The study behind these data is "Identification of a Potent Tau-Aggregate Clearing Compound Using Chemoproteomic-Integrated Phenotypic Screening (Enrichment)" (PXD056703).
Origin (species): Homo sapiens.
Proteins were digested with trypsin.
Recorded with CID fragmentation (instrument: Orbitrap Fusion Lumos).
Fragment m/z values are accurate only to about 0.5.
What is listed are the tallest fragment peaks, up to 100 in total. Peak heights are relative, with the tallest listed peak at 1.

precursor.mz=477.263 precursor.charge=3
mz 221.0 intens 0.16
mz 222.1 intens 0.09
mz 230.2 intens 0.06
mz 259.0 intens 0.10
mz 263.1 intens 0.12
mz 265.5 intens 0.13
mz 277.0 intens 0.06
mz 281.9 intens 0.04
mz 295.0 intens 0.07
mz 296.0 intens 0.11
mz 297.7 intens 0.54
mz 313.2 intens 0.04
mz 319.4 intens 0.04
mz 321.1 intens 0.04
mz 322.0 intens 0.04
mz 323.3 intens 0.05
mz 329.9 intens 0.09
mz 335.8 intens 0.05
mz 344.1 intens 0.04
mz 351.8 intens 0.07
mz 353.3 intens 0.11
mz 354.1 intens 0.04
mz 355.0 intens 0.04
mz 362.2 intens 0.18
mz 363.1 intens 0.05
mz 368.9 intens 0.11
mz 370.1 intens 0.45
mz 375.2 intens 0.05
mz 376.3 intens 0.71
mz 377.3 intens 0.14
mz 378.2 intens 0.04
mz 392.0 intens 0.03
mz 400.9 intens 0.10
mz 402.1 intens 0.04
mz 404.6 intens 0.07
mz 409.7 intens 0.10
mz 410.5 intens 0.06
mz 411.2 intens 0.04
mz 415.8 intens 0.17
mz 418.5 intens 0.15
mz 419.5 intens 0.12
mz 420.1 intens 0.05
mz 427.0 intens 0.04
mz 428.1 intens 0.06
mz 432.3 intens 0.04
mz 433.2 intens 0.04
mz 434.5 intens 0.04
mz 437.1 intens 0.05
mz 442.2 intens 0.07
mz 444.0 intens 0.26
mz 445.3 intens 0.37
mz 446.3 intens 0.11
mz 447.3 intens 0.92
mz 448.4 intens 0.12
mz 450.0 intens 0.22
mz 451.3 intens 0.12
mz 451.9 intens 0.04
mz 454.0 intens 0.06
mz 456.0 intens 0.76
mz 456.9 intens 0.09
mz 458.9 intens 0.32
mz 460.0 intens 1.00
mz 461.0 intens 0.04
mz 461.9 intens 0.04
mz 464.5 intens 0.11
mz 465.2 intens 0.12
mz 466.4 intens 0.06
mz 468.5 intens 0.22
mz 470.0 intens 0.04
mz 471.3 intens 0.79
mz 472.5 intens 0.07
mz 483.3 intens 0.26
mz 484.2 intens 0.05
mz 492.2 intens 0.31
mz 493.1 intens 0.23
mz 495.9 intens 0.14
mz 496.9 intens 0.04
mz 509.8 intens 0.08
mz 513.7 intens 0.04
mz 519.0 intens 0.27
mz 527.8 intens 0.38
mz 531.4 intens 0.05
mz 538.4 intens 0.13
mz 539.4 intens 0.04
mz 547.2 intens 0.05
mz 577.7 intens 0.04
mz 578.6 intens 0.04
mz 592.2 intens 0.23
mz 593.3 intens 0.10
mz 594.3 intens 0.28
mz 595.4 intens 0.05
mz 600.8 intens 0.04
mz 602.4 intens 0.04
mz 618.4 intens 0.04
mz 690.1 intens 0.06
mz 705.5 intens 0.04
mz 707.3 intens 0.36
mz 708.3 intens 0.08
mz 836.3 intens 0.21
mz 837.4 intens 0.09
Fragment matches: 376.3 [y1 +K(+229.16)], 447.3 [y2 +A], 594.3 [y3 +M(+15.99)], 297.7 [y3++], 362.2 [y4++ +E], 445.3 [b2 +SK(+229.16)], 707.3 [b4 +FD], 836.3 [b5 +E], 492.2 [b6++ +M(+15.99)], 527.8 [b7++ +A], 409.7 [b5-H2O++], 483.3 [b6-H2O++], 471.3 [parent-H2O+++], 377.3 [y1 iso1], 446.3 [b2 iso1], 448.4 [y2 iso1], 595.4 [y3 iso1], 708.3 [b4 iso1], 837.4 [b5 iso1]
Match: SK(+229.16)FDEM(+15.99)AK(+229.16) [very high]
Modified residues: a TMT 6/10/11-plex tag on K2, oxidation on M6 and a TMT 6/10/11-plex tag on K8; Theoretical neutral mass: 1428.7688 Da; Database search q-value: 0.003; Order not fixed by the main ion series: S1-K2, F3-D4